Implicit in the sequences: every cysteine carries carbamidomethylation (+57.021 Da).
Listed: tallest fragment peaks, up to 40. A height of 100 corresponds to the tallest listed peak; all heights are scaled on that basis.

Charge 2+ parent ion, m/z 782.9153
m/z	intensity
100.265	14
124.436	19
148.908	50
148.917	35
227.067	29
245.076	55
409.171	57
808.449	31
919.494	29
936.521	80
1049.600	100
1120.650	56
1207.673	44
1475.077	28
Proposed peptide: EDLSALQNLFVSTK, 0.90
PTMs: none
Theoretical neutral mass: 1563.8144 Da
Precursor error: +1.0 ppm
Matched intensity: 68%
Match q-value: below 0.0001
Protein match: Uncharacterized protein (KIW84_074098, A0A9D4VSV0)
Marked peaks:
100.265	14	n/a
124.436	19	n/a
148.908	50	n/a
148.917	35	n/a
227.067	29	b2-H2O
245.076	55	b2
409.171	57	n/a
808.449	31	y7
919.494	29	y8-NH3
936.521	80	y8
1049.600	100	y9
1120.650	56	y10
1207.673	44	y11
1475.077	28	n/a

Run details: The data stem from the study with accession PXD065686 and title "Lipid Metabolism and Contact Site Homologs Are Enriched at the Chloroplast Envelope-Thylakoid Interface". The analysed material came from Lathyrus oleraceus. Sample conditions: material: chloroplast membrane fraction; extract: sucrose gradient membrane fraction, in-gel tryptic digest. Digestion of the proteins employed trypsin. Acquired on Orbitrap Eclipse.